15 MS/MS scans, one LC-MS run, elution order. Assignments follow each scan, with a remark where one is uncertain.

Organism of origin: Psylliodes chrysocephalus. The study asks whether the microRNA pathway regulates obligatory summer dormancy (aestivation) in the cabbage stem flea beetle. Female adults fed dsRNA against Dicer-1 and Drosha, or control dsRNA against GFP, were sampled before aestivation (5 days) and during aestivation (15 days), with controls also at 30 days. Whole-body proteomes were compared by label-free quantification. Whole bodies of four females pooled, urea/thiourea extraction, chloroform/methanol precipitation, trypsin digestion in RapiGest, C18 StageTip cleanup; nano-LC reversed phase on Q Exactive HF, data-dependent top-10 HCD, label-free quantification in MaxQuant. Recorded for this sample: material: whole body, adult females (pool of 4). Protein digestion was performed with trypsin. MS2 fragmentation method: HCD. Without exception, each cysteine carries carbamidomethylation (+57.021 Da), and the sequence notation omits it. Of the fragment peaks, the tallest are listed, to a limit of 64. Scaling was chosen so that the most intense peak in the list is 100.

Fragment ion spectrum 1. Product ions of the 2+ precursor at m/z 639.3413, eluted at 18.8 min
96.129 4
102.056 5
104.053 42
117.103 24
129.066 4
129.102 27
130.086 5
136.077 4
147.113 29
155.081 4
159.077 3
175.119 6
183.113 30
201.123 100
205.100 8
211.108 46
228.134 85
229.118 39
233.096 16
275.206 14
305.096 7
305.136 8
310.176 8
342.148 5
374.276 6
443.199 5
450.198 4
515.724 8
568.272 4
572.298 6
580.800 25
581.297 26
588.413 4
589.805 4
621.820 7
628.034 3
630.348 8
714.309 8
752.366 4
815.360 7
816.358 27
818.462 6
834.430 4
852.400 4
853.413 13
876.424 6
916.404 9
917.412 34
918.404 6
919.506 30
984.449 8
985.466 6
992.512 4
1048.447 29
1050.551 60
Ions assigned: 147.113: y1+, 275.206: y2+, 374.276: y3+, 588.413: y5+, 818.462: y7+, 919.506: y8+, 1050.551: y9+, 589.805: y10++, 228.134: b2+, 129.102: y1-H2O+, 130.086: y1-NH3+, 580.800: y10-H2O++, 581.297: y10-NH3++, 211.108: b2-NH3+, 342.148: b3-NH3+, 443.199: b4-NH3+, 985.466: b9-H2O+, 205.100: internal-MT-CO, 233.096: internal-MT, 104.053: immonium M
Peptide: VQMTDDTIVKK [99%]

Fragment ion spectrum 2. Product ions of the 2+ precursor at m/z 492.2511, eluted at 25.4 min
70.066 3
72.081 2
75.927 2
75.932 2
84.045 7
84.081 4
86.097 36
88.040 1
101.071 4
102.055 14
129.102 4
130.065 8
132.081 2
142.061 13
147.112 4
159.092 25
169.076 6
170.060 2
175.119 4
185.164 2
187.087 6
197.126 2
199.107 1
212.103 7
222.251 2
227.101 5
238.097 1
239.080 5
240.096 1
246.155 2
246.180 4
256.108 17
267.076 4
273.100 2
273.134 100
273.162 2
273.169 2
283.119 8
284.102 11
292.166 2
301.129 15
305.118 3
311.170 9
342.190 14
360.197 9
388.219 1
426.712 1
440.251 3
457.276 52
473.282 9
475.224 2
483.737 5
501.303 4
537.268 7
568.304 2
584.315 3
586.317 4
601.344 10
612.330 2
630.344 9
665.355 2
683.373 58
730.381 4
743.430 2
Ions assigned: 147.112: y1+, 246.180: y2+, 457.276: y4+, 586.317: y5+, 683.373: y6+, 342.190: y6++, 301.129: b2+, 129.102: y1-H2O+, 440.251: y4-NH3+, 568.304: y5-H2O+, 665.355: y6-H2O+, 426.712: y7-NH3++, 283.119: b2-H2O+, 284.102: b2-NH3+, 273.134: a2+, 483.737: prec-NH3++, 199.107: internal-PE-CO, 212.103: internal-PN, 227.101: internal-PE, 311.170: internal-PNV, 537.268: internal-PEPNV, 70.066: immonium P, 72.081: immonium V, 84.045: immonium E-H2O, 84.081: immonium K-NH3, 102.055: immonium E, 159.092: immonium W
Peptide: NWPEPNVK [85%]
Probable co-eluting peptide: KATSIEIEQLNAR [z=3] - 175.119: y1+, 246.155: y2+, 360.197: y3+, 388.219: b4+, 473.282: y4+, 501.303: b5+, 601.344: y5+, 630.344: b6+, 730.381: y6+, 743.430: b7+

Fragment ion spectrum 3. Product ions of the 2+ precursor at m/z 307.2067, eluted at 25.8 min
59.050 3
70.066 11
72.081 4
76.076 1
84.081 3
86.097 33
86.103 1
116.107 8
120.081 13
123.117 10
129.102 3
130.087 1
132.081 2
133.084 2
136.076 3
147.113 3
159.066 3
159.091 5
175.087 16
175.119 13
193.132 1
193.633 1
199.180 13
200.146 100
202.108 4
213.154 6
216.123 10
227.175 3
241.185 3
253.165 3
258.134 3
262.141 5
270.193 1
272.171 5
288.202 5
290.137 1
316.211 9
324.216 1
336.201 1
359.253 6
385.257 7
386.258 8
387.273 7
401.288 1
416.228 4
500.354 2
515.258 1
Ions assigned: -
Peptide: none found

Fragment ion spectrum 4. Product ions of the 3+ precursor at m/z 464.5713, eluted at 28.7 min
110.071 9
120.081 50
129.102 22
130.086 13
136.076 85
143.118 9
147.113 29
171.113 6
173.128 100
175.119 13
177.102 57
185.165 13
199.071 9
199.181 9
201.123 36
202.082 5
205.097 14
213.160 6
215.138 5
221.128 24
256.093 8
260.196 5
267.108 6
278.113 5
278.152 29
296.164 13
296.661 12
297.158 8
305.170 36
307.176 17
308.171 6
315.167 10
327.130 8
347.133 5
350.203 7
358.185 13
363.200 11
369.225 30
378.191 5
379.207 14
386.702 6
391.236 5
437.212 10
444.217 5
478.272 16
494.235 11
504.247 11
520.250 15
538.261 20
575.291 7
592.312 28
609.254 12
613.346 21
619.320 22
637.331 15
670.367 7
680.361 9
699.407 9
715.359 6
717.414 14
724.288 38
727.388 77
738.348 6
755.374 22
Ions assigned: -
Peptide: not identified

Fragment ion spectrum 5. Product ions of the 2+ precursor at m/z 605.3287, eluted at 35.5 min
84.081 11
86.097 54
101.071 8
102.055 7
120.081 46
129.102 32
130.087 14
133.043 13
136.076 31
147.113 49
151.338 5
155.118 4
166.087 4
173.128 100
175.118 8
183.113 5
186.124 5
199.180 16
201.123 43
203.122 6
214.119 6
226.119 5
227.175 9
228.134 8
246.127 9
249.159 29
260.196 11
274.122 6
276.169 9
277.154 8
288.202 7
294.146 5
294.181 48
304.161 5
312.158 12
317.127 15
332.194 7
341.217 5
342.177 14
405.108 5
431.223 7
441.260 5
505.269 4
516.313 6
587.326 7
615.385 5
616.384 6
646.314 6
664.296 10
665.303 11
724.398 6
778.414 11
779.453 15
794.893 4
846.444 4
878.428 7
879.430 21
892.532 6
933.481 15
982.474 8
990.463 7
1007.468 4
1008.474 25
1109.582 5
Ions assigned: -
Peptide: not identified

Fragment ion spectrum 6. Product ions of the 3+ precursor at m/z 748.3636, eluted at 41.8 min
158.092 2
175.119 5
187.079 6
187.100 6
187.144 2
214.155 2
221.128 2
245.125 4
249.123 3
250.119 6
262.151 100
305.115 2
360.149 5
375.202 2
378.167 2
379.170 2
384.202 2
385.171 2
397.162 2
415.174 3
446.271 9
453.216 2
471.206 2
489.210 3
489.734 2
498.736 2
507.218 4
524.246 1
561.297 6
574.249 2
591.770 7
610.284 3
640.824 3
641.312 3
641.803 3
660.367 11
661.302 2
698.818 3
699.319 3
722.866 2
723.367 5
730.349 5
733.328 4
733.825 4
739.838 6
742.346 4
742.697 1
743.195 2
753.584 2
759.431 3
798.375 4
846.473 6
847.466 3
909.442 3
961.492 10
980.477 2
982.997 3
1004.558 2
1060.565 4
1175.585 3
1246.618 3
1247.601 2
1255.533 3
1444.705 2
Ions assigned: -
Peptide: unassigned

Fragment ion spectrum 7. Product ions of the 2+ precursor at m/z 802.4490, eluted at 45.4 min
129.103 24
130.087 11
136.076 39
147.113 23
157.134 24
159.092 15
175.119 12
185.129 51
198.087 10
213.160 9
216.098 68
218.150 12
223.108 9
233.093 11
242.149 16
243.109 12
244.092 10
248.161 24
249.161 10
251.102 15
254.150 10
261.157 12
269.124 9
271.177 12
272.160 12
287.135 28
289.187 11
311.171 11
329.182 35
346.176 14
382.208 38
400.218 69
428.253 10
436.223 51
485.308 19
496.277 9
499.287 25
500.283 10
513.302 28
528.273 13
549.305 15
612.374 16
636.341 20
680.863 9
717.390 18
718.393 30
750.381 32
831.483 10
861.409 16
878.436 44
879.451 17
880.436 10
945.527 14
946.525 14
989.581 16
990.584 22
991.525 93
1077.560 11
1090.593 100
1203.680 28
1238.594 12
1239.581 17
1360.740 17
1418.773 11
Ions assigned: -
Peptide: not identified

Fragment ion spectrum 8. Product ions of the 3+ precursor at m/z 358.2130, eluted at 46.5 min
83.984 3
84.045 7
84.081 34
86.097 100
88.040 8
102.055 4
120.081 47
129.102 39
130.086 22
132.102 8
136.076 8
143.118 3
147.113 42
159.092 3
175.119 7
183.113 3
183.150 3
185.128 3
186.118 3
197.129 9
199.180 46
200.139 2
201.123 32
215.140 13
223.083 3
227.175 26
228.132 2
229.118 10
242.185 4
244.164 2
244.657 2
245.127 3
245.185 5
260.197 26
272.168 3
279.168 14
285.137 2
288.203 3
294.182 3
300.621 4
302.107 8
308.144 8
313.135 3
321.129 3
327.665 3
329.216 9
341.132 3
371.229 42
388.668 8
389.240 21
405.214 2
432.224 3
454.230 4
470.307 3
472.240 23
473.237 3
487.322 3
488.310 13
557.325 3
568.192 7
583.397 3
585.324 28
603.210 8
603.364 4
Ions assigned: 147.113: y1+, 260.197: y2+, 389.240: y3+, 488.310: y4+, 244.657: y4++, 229.118: b2+, 472.240: b4+, 585.324: b5+, 129.102: y1-H2O+, 130.086: y1-NH3+, 242.185: y2-H2O+, 371.229: y3-H2O+, 186.118: y3-H2O++, 454.230: b4-H2O+, 88.040: a1+, 201.123: a2+, 329.216: a3+, 84.045: immonium E-H2O, 84.081: immonium K-NH3, 86.097: immonium L/I, 102.055: immonium E
Peptide: DLKDLVELK [95%]

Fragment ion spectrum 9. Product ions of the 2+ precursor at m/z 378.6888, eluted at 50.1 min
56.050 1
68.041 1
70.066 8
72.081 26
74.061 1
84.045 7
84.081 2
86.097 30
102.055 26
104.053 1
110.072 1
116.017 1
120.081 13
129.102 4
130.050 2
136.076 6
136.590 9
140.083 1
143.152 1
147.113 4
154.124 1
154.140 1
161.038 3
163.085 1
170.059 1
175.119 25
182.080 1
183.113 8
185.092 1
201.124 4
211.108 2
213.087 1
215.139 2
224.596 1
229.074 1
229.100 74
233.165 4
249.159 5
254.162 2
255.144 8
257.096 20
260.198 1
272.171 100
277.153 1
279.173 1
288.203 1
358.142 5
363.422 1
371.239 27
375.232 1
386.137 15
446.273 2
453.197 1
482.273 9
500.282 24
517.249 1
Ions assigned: -
Peptide: no confident match

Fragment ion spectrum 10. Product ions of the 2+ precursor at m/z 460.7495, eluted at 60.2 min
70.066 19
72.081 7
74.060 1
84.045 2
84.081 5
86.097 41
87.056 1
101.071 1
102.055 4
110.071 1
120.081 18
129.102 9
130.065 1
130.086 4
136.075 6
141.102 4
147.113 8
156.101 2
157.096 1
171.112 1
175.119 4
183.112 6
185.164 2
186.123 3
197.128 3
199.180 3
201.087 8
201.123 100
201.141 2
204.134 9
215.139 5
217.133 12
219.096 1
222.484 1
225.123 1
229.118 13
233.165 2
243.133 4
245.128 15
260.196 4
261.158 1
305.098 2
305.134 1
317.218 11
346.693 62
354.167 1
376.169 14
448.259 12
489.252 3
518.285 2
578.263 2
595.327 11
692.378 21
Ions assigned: 147.113: y1+, 204.134: y2+, 317.218: y3+, 448.259: y4+, 595.327: y5+, 692.378: y6+, 346.693: y6++, 229.118: b2+, 129.102: y1-H2O+, 130.086: y1-NH3+, 186.123: y2-H2O+, 201.123: a2+, 171.112: internal-IG, 217.133: internal-PF-CO, 245.128: internal-PF, 376.169: internal-PFM, 489.252: internal-LPFM, 70.066: immonium P, 84.081: immonium K-NH3, 86.097: immonium L/I, 120.081: immonium F
Peptide: DLPFMIGK [85%] / DLPFMLGK [10%]
Leucine and isoleucine cannot be told apart here.

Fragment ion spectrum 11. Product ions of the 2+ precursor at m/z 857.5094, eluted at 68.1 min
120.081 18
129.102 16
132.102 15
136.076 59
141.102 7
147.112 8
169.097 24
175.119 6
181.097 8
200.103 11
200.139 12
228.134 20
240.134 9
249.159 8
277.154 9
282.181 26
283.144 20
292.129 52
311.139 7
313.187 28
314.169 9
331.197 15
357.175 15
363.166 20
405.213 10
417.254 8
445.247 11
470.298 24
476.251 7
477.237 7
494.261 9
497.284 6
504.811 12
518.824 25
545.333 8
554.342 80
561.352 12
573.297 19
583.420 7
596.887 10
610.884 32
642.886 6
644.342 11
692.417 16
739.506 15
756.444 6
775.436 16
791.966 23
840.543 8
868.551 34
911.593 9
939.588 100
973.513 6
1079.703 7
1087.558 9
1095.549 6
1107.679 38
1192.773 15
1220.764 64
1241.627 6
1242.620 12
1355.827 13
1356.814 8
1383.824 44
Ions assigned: -
Peptide: unidentified

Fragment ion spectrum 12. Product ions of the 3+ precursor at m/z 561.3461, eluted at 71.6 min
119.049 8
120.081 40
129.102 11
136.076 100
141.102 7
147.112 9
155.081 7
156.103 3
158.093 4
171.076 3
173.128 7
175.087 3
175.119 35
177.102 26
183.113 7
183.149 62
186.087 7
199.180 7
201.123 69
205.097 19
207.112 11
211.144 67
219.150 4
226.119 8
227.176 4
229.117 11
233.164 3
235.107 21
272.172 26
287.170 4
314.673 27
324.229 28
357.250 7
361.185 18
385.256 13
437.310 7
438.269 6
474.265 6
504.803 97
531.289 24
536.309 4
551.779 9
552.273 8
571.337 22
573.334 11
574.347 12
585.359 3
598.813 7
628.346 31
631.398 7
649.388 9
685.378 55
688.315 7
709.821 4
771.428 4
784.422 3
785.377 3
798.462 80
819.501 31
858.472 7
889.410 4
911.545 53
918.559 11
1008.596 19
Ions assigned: 175.119: y1+, 272.172: y2+, 385.256: y3+, 571.337: y4+, 685.378: y5+, 798.462: y6+, 911.545: y7+, 1008.596: y8+, 504.803: y8++, 649.388: b10++, 158.093: y1-NH3+, 183.149: internal-LP-CO, 199.180: internal-IL-CO, 211.144: internal-LP, 227.176: internal-IL, 324.229: internal-LPI, 437.310: internal-LPIL, 438.269: internal-PILN, 136.076: immonium Y
Peptide: LYKRLPILNWLPR [98%]

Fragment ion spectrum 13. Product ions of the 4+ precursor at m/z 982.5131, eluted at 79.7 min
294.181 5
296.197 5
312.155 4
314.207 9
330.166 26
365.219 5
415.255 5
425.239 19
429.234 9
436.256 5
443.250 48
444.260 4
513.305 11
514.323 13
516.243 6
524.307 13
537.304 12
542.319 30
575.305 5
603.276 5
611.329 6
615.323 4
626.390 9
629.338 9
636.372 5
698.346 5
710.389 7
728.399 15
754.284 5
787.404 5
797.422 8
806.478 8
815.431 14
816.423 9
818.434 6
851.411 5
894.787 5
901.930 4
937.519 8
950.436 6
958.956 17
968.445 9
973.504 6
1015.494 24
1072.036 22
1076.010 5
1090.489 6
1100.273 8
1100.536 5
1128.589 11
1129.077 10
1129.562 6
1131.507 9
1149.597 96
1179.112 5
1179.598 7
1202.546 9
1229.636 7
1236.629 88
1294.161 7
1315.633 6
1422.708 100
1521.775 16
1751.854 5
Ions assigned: 968.445: y9+, 1131.507: y10+, 1202.546: y11+, 1315.633: y12+, 851.411: y16++, 901.930: y17++, 958.956: y18++, 1015.494: y19++, 1072.036: y20++, 1128.589: y21++, 1179.112: y22++, 1229.636: y23++, 1294.161: y24++, 513.305: b5+, 626.390: b6+, 950.436: y9-H2O+
Peptide: ALTQVLSQANTGGVETTLLLNTEGSLLAYSGYGDKDAR [90%]

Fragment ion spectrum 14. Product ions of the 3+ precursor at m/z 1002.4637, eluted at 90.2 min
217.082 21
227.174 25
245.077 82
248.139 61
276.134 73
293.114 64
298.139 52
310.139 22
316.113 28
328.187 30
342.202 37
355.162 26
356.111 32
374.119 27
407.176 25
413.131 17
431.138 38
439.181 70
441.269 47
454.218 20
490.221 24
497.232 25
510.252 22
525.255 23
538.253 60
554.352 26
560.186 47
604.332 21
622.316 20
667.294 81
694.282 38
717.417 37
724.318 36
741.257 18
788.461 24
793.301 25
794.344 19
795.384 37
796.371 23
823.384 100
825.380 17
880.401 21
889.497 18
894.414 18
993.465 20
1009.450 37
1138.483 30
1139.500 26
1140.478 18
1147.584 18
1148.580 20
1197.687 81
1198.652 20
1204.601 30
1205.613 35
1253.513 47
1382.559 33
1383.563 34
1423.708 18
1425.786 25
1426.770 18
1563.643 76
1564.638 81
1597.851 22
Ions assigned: -
Peptide: unidentified

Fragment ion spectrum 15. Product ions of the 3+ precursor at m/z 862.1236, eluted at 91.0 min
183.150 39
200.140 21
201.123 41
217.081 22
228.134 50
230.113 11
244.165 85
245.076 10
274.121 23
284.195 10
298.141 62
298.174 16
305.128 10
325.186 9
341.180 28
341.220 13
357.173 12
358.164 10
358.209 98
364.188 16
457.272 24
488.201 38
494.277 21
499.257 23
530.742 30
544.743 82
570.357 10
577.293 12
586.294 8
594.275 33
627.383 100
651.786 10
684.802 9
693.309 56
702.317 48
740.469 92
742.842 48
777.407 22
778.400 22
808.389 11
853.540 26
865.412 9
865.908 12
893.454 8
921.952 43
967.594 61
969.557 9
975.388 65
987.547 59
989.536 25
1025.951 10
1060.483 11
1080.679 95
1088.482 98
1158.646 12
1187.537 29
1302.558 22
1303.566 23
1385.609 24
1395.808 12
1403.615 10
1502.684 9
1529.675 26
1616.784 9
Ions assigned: -
Peptide: not identified
Some peaks fit a peptide that may have been co-isolated: RGGLDSCDNIVDTVINILGLVNPK [z=3] - 244.165: y2+, 358.209: y3+, 570.357: y5+, 586.294: b6+, 627.383: y6+, 740.469: y7+, 967.594: y9+, 1080.679: y10+, 1088.482: b10+, 1403.615: b13+, 1502.684: b14+